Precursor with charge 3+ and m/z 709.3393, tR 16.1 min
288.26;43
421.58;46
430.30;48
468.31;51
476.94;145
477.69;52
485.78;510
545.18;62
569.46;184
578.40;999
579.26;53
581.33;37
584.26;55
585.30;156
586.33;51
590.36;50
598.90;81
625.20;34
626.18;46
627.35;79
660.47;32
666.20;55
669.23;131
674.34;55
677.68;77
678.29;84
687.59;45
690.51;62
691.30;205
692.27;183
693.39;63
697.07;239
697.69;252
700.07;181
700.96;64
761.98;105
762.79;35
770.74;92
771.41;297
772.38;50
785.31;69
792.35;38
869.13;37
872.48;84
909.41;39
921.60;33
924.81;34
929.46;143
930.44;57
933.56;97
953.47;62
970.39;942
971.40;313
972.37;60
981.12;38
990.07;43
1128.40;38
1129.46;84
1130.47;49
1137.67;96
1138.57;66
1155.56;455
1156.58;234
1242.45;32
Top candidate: GARPSDSNGQPEGTGEPVELK picked at isotope +1, 85% or something else, 15%
PTMs: none | Monoisotopic mass: 2124.0083 Da | Explained intensity: 69% | Source protein: Lens fiber major intrinsic protein (Mip, P09011) | Residues: 239-259 | Observed mass: 2124.996 Da (M+1 peak)
Fragment assignments: 476.94 b10-H2O²⁺ | 485.78 b10²⁺ | 569.46 y11-H2O²⁺ | 578.40 y11²⁺ | 584.26 b6 | 585.30 y5 | 586.33 y5 M+1 | 598.90 b12²⁺ | 627.35 b13²⁺ | 669.23 b14-NH3²⁺ or b14-H2O²⁺ | 678.29 b14²⁺ | 697.69 b15-H2O²⁺ or b15-NH3²⁺ | 761.98 b16-H2O²⁺ | 770.74 b16²⁺ | 771.41 y7 | 772.38 y7 M+1 | 785.31 b8 | 872.48 y8 | 929.46 y9 | 930.44 y9 M+1 | 933.56 b19²⁺ | 970.39 b10 | 971.40 b10 M+1 | 1155.56 y11 | 1156.58 y11 M+1

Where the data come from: The sample was prepared from Rattus norvegicus. Recorded for this sample: strain: Brown Norway; material: retina. The digestion used trypsin. The mass spectrometer used for acquisition was LTQ Orbitrap Velos. Expect fragment mass errors of up to 0.5 m/z.